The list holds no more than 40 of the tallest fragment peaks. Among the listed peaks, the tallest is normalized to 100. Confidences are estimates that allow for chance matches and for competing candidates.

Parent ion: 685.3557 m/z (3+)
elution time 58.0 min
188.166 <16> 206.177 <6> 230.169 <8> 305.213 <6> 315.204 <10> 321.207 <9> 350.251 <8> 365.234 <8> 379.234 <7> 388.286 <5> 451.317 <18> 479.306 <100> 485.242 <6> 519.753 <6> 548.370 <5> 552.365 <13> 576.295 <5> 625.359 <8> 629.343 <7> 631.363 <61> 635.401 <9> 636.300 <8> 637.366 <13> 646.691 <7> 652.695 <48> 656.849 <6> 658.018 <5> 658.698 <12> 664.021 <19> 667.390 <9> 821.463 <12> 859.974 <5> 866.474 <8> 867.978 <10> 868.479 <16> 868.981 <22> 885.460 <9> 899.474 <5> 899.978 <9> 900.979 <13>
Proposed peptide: [TMTpro]-RVS[Phospho]QNSLGEM[Oxidation]TK[TMTpro] 95%
Modifications: a TMTpro tag on the N-terminus, phosphorylation on S3, oxidation on M10 and a TMTpro tag on K12
Elemental formula: C70[13C]14H147N20[15N]4O30PS
Theoretical neutral mass: 2053.0524 Da
Precursor mass error: -3.5 ppm
Share of listed intensity explained: 31%
Backbone bonds with an ion: 4 of 11
Fragment ions: 305.21 (cleaved tag), 315.20 (b3-H3PO4++), 379.23 (b4-H3PO4++), 451.32 (y1+), 485.24 (b5++), 519.75 (b6-H2O++), 552.37 (y2+), 576.30 (b7-H2O++), 629.34 (b9-H3PO4++), 635.40 (y3-CH4SO+), 652.70 (p-H3PO4+++), 664.02 (p-CH4SO+++), 821.46 (y5-CH4SO+), 885.46 (y5+)

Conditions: Experimental condition: fraction: 6. The digest was prepared with trypsin. The data were collected using HCD fragmentation.